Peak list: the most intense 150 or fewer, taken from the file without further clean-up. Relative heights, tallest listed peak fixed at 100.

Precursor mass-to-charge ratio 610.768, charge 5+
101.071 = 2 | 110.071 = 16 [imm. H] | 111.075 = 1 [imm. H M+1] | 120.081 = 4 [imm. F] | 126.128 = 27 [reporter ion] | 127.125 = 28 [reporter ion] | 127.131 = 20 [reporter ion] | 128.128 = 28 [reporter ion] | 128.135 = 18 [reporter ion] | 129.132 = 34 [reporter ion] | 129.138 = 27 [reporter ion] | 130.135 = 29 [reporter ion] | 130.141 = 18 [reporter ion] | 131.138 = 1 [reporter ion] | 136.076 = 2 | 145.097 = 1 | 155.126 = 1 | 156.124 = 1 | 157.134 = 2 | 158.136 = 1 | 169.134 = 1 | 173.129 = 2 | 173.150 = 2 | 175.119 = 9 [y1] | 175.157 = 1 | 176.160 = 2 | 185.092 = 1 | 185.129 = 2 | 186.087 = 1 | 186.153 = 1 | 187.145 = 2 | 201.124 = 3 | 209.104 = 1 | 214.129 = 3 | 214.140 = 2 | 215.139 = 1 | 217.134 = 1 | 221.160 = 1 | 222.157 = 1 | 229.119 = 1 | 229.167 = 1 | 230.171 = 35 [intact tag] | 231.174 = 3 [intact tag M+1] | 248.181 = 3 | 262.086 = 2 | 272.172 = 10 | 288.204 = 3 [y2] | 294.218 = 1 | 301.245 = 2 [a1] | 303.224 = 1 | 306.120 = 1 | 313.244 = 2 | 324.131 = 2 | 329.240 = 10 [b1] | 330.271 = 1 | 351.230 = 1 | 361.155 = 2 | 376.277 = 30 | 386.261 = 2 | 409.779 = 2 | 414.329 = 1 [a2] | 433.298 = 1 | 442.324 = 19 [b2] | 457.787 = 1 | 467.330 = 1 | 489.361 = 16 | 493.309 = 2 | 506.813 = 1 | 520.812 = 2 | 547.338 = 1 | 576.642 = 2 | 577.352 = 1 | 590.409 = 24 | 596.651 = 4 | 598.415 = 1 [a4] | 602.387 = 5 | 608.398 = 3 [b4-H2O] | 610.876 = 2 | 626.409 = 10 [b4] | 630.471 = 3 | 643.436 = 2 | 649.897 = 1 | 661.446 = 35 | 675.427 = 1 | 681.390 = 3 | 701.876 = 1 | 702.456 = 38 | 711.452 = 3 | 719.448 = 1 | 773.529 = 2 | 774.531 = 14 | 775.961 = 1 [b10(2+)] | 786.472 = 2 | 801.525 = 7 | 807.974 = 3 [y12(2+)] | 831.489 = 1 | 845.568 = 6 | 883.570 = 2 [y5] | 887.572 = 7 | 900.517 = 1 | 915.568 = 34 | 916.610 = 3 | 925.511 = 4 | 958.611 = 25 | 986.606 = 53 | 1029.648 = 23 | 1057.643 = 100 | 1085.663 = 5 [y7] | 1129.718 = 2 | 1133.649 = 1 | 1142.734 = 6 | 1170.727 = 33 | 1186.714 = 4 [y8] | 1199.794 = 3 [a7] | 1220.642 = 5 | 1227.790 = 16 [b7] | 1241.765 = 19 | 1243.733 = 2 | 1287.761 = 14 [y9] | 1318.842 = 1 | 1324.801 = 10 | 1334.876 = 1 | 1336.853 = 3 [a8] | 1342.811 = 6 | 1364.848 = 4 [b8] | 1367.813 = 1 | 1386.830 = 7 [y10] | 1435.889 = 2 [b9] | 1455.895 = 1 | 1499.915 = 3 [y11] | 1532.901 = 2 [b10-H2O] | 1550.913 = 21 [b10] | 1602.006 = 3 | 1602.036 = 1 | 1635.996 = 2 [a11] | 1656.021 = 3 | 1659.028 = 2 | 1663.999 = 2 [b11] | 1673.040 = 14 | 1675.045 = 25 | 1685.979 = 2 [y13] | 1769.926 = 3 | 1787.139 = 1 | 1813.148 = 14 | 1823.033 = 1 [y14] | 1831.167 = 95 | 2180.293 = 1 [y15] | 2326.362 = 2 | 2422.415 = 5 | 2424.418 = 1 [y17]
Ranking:
1. (tmt)-VIPSPFK(tmt)HADIVTTTTHK(tmt)TLR	firm, 99%
Molecular formula: C131[13C]12H236N33[15N]3O36 | Intensity explained: 36% | Cleavages seen: 15 of 20 | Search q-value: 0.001 | Source protein: Serine hydroxymethyltransferase, mitochondrial (SHMT2, P34897) | Residues: 263-283 | Species: Homo sapiens | Observed mass: 3048.804 Da

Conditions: This sample is of Homo sapiens origin. The sample: strain: iPSC line with NKX2-1 GFP and SFTPC tdTomato reporters; material: iPSC-derived alveolar epithelial type 2 cells; genotype: doxycycline-inducible KRAS G12D in AAVS1; extract: whole proteome; tmt mix: doxycycline vs vehicle. Enzyme used for proteolysis: trypsin. Instrument = Q Exactive HF-X. Charge deconvolution was applied to those fragments whose charge was readable.